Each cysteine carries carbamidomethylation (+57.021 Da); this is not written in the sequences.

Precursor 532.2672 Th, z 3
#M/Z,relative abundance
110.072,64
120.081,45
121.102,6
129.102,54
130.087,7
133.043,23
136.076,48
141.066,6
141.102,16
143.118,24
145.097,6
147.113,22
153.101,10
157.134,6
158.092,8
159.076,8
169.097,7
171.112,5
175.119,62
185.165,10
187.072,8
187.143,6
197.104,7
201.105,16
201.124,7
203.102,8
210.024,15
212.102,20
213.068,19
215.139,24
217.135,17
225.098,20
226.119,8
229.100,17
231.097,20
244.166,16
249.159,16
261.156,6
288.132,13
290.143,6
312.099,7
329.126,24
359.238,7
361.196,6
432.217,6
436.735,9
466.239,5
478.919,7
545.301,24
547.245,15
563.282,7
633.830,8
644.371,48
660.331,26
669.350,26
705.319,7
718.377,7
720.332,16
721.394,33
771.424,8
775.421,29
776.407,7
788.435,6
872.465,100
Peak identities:
175.12  y1+
359.24  y3+
545.30  y5+
644.37  y6+
872.47  y8+
436.74  y8++
633.83  y12++
669.35  y13++
478.92  y14+++
329.13  b3+
158.09  y1-NH3+
705.32  b7-H2O+
133.04  a1+
226.12  int. PAG
110.07  Imm-H
Best candidate: CPAGISHPMVGELAR
Probability correct: 99%
Other contenders: none close
Chemical formula: C67H111N21O20S2; Monoisotopic mass: 1593.7756 Da; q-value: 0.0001

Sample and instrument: The digesting enzyme was trypsin. MS used: Q Exactive HF.